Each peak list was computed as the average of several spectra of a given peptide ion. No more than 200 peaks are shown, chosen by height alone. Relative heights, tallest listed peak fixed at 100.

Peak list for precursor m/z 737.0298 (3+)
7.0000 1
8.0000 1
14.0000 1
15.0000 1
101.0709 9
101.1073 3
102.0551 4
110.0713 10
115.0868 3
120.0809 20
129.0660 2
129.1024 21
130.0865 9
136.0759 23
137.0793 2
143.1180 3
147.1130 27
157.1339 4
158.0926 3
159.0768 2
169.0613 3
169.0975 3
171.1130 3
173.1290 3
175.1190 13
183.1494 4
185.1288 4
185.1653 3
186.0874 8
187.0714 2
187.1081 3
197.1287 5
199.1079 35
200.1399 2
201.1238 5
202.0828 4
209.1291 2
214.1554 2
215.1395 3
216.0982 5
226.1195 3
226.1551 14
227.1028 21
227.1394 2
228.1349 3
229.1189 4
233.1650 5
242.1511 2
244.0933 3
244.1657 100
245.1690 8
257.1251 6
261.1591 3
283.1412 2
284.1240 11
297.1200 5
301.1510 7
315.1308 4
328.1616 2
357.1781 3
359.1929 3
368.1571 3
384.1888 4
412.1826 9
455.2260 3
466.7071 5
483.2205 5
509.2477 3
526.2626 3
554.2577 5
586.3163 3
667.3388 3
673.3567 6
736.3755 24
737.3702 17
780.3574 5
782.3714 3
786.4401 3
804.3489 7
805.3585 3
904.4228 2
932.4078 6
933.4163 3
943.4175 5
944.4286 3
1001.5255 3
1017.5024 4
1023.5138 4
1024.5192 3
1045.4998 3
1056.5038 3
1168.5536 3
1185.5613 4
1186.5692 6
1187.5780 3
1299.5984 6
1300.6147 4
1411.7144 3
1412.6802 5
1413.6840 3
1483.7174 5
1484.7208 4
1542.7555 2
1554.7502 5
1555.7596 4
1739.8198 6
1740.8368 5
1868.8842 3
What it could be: {"PEGQAALDQLYSQLSNLDPK plus a sodium ion in place of a proton (+21.982 Da), site not determined": "99%"}
Species: Escherichia coli
Identified fragments: 147.11 -> y1, 244.17 -> y2, 359.19 -> y3, 586.32 -> y5, 673.36 -> y6, 786.44 -> y7, 1001.53 -> y9, 1542.76 -> y13, 227.10 -> b2, 284.12 -> b3, 412.18 -> b4, 483.22 -> b5, 554.26 -> b6, 667.34 -> b7, 804.35 -> b8, 932.41 -> b9, 1045.50 -> b10, 129.10 -> y1-H2O, 130.09 -> y1-NH3, 226.16 -> y2-H2O, 227.14 -> y2-NH3, 199.11 -> a2, 384.19 -> a4, 455.23 -> a5, 526.26 -> a6, 904.42 -> a9, 1017.50 -> a10, 157.13 -> int(AL-CO), 158.09 -> int(GQ-CO), 159.08 -> int(EG-CO), 169.06 -> int(EG-H2O), 173.13 -> int(LS-CO), 185.13 -> int(AL), 186.09 -> int(GQ), 187.07 -> int(EG), 200.14 -> int(NL-CO), 201.12 -> int(LS), 202.08 -> int(SN), 214.16 -> int(QL-CO), 216.10 -> int(SQ), 228.13 -> int(NL), 229.12 -> int(LD), 242.15 -> int(QL), 257.13 -> int(GQA), 297.12 -> int(EGQ-H2O), 315.13 -> int(EGQ), 328.16 -> int(GQAA), 101.07 -> Imm-Q, 101.11 -> Imm-K, 102.06 -> Imm-E, 136.08 -> Imm-Y, 137.08 -> Imm-Y M+1, 245.17 -> y2 M+1, 805.36 -> b8 M+1, 933.42 -> b9 M+1

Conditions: The sample was sourced from Escherichia coli. The method of fragmentation was HCD.